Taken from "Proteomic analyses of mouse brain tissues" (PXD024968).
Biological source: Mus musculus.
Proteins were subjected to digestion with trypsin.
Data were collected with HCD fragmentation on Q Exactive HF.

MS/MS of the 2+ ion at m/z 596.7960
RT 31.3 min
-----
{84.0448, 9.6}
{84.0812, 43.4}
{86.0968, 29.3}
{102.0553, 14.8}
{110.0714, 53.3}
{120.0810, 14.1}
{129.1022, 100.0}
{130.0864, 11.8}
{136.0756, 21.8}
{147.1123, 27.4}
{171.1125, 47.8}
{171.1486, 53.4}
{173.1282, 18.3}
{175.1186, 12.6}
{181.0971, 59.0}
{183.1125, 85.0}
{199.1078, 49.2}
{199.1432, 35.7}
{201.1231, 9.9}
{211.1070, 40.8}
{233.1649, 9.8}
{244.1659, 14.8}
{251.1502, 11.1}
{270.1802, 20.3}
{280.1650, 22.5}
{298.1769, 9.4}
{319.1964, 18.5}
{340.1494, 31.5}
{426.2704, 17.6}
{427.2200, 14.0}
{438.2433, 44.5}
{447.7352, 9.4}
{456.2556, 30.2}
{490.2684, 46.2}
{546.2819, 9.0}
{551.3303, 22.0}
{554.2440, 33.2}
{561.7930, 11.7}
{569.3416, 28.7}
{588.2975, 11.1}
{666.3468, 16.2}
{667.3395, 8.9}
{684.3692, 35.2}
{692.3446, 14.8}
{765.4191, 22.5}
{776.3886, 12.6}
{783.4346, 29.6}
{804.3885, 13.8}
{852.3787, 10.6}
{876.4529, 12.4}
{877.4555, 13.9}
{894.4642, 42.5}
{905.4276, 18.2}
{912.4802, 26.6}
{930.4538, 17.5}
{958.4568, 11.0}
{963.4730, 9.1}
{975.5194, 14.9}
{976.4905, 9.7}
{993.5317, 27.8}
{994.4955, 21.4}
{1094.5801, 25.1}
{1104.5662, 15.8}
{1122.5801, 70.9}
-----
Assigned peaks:
imm K-NH3: 84.08
y1-H2O: 129.10
y1-NH3: 130.09
y1: 147.11
a2: 171.15
b2: 199.14
b3: 270.18
y4-CH4SO: 426.27
y4: 490.27
y6: 692.34
y7: 852.38
y9-CH4SO: 930.45
Assignment: VVAAC[Carbamidomethyl]AMPVM[Oxidation]K (probable)
Mods: carbamidomethylation on C5 and oxidation on M10; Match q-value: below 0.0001; From protein: NADH-ubiquinone oxidoreductase 75 kDa subunit, mitochondrial (Ndufs1, Q91VD9); Species: Mus musculus; Measured neutral mass: 1191.577 Da; Order taken from the database: A6-M7, P8-M10